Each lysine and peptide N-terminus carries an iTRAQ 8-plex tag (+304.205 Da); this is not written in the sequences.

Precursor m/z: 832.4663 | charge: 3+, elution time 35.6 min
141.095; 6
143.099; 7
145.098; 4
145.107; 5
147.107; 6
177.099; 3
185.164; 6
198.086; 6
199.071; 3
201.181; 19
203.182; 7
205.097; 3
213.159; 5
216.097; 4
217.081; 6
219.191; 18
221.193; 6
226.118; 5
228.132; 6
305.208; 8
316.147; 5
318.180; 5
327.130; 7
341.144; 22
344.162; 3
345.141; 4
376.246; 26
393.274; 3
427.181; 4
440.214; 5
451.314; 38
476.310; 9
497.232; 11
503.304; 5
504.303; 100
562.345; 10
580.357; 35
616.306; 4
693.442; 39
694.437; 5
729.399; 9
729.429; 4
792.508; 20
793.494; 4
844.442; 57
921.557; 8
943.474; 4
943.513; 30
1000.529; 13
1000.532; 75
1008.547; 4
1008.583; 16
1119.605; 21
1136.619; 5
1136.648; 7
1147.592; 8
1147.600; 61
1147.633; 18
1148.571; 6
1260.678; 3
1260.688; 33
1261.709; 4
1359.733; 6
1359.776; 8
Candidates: {"AQPQDVGFLVQSEVLEK": "99%"}
Chemical formula: C98[13C]14H183N27[15N]2O34 | Theoretical neutral mass: 2494.3893 Da | Bond coverage: 15 of 16 | Source protein: Multidrug transporter (TEU_04935, A0A097QTD1) | Organism: Thermococcus eurythermalis | Precursor neutral mass: 2494.377 Da | Order not fixed by the main ion series: P3-Q4
Assigned peaks: 185.164 LV-CO internal, 198.086 QS-H2O internal, 199.071 SE-H2O internal, 205.097 GF internal, 213.159 LV internal, 216.097 QS internal, 217.081 SE internal, 226.118 QP internal, 228.132 VQ internal, 316.147 SEV internal, 318.180 GFL internal, 327.130 QSE-H2O internal, 341.144 PQD internal, 345.141 QSE internal, 376.246 b1, 440.214 PQDV internal, 451.314 y1, 476.310 a2, 497.232 PQDVG internal, 504.303 b2, 562.345 y2-H2O, 580.357 y2, 693.442 y3, 729.429 b4, 792.508 y4, 844.442 b5, 921.557 y5, 943.513 b6, 1000.532 b7, 1008.583 y6, 1119.605 y7-NH3, 1136.648 y7, 1147.600 b8, 1260.688 b9, 1359.776 b10

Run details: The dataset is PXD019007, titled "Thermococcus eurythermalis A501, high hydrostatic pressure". Taxon: Thermococcus eurythermalis. The sample: strain: A501; material: cells; medium: Thermococcales rich medium; genome: CP008887-CP008888. Proteins were digested with trypsin. Spectrometer: TripleTOF 5600.